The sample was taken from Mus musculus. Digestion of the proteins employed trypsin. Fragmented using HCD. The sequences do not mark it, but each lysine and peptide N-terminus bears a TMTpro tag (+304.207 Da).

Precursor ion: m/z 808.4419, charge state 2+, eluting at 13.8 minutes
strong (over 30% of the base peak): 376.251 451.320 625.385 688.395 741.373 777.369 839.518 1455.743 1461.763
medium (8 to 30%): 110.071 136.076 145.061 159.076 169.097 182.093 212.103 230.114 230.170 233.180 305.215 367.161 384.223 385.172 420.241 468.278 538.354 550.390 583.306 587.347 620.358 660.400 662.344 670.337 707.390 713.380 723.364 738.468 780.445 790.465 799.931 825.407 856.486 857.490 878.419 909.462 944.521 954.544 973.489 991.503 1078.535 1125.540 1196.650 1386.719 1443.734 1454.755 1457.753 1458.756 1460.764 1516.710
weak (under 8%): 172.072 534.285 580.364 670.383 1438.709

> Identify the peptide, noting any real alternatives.
DNQDTISSK, very high, 99%

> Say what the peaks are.
305.215  tag ion
420.241  b_1
451.320  y_1
534.285  b_2
538.354  y_2
625.385  y_3
662.344  b_3
738.468  y_4
777.369  b_4
799.931  precursor-NH3 2+
839.518  y_5
878.419  b_5
954.544  y_6
973.489  b_6-H2O
991.503  b_6
1078.535  b_7
1196.650  y_8